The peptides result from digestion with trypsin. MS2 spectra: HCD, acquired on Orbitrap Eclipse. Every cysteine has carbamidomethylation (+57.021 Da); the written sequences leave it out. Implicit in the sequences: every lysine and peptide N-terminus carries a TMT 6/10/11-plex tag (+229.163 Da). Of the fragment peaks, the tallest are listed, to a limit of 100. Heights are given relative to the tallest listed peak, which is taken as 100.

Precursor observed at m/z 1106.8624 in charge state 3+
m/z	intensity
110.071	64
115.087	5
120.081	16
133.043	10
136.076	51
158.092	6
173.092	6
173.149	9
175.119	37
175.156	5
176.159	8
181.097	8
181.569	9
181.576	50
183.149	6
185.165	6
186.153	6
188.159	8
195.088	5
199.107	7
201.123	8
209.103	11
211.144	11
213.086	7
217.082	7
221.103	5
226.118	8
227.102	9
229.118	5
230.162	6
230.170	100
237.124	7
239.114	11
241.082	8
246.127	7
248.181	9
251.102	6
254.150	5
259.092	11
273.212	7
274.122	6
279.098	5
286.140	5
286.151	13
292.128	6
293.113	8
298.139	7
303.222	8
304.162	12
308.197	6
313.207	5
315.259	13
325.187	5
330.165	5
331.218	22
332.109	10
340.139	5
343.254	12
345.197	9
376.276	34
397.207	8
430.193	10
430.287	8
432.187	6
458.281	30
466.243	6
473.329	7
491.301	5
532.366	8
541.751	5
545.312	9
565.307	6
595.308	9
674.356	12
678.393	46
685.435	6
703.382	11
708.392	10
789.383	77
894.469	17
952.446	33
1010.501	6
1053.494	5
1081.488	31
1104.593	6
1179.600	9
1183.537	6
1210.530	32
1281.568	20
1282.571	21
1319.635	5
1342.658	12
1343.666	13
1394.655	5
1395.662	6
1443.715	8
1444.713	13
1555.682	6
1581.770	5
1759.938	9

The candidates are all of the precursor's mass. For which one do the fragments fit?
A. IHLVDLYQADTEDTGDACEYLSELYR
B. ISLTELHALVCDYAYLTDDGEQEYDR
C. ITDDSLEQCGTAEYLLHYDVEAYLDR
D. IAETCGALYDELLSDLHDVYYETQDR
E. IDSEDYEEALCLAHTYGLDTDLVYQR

E, which is IDSEDYEEALCLAHTYGLDTDLVYQR. b and y ions matched to peaks: 2 for A, 3 for B, 3 for C, 2 for D and 18 for E.

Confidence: confident
Matched peaks: 110.071 -> imm. H | 133.043 -> imm. C(cam) | 136.076 -> imm. Y | 158.092 -> y1-NH3+ | 175.119 -> y1+ | 201.123 -> LD-CO internal | 209.103 -> AH internal | 217.082 -> SE internal | 221.103 -> HT-H2O internal | 229.118 -> LD internal | 230.170 -> tag ion | 239.114 -> HT internal | 241.082 -> EE-H2O internal | 246.127 -> LC-CO internal | 251.102 -> DY-CO internal | 259.092 -> EE internal | 274.122 -> LC internal | 279.098 -> DY internal | 286.140 -> GLD internal | 286.151 -> y2-NH3+ | 292.128 -> YQ internal | 293.113 -> YE internal | 315.259 -> a1+ | 330.165 -> LDT internal | 332.109 -> DSE internal | 343.254 -> b1+ | 430.287 -> a2+ | 458.281 -> b2+ | 466.243 -> y3+ | 545.312 -> b3+ | 565.307 -> y4+ | 674.356 -> b4+ | 678.393 -> y5+ | 789.383 -> b5+ | 894.469 -> y7+ | 952.446 -> b6+ | 1010.501 -> y17-H2O++ | 1053.494 -> a7+ | 1081.488 -> b7+ | 1179.600 -> y10+ | 1210.530 -> b8+ | 1281.568 -> b9+ | 1282.571 -> b9+ isotope | 1342.658 -> y11+ | 1343.666 -> y11+ isotope | 1394.655 -> b10+ | 1395.662 -> b10+ isotope | 1443.715 -> y12+